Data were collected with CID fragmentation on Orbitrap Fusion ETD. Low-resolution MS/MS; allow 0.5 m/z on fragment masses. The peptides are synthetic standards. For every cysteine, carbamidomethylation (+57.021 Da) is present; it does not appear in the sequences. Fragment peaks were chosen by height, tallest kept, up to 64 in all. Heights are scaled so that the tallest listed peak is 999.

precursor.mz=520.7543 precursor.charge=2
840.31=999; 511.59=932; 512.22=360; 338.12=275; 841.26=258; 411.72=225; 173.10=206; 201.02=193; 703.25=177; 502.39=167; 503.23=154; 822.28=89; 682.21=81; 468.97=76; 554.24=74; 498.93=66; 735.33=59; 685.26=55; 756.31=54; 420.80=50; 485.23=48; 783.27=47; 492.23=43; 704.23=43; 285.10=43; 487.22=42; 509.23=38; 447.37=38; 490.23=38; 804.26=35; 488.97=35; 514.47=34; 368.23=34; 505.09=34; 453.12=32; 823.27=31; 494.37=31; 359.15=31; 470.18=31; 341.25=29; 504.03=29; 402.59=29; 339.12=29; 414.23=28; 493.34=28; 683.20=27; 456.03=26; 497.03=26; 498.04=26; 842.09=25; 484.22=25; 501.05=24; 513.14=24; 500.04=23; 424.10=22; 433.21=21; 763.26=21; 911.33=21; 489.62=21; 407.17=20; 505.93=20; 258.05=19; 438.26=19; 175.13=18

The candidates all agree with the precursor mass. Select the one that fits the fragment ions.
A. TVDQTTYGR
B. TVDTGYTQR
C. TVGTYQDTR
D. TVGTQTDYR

Pick D, TVGTQTDYR.

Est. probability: 99%
Peak annotations: 175.13: y1; 338.12: y2; 453.12: y3; 554.24: y4; 682.21: y5; 783.27: y6; 840.31: y7; 201.02: b2; 258.05: b3; 359.15: b4; 487.22: b5; 703.25: b7; 822.28: y7-18; 411.72: y7-18^2; 685.26: b7-18; 173.10: a2; 511.59: precursor-18^2; 683.20: y5 isotope; 704.23: b7 isotope; 841.26: y7 isotope